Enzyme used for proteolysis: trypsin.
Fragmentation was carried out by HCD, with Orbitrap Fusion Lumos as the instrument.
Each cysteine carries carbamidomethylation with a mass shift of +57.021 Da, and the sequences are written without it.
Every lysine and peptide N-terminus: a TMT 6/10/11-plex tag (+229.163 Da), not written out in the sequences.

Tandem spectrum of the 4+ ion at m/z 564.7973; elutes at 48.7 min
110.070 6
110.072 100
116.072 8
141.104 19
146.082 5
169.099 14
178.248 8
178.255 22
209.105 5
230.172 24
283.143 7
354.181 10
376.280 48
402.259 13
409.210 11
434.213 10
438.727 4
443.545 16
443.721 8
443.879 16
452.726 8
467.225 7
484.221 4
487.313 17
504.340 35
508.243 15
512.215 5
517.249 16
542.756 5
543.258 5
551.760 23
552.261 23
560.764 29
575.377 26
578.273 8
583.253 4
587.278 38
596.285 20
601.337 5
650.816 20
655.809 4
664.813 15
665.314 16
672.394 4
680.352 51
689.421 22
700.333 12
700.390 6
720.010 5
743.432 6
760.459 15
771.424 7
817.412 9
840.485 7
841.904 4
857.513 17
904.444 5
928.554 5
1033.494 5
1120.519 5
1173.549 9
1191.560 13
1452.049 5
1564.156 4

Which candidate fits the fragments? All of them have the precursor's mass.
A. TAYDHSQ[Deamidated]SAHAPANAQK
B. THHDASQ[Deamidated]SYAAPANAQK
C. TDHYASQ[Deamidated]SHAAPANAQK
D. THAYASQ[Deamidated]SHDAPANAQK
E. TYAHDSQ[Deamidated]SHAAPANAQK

TAYDHSQ[Deamidated]SAHAPANAQK (A). The b and y ion matches total 23 for A, 11 for B, 19 for C, 11 for D and 19 for E.

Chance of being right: 99%
Marked peaks: 110.072: immonium H, 680.352: b4, 376.280: y1, 587.278: b9-H2O++, 504.340: y2, 560.764: b8++, 575.377: y3, 230.172: tag ion, 552.261: b8-H2O++ 13C, 551.760: b8-H2O++, 689.421: y4, 596.285: b9++, 141.104: internal AP-CO, 857.513: y6, 487.313: y2-NH3, 517.249: b7++, 665.314: b10++ 13C, 443.879: b10+++ 13C, 443.545: b10+++, 760.459: y5, 664.813: b10++, 508.243: b7-H2O++, 169.099: internal AP, 1191.560: b9, 402.259: b2, 700.333: b11++, 409.210: b5++, 354.181: internal APAN, 1173.549: b9-H2O, 817.412: b5, 452.726: b6++, 443.721: b6-H2O++, 283.143: internal PAN, 467.225: b11+++, 840.485: y6-NH3, 743.432: y5-NH3, 209.105: internal AH, 1033.494: b7, 904.444: b6, 1120.519: b8, 928.554: y7, 655.809: b10-H2O++, 672.394: y4-NH3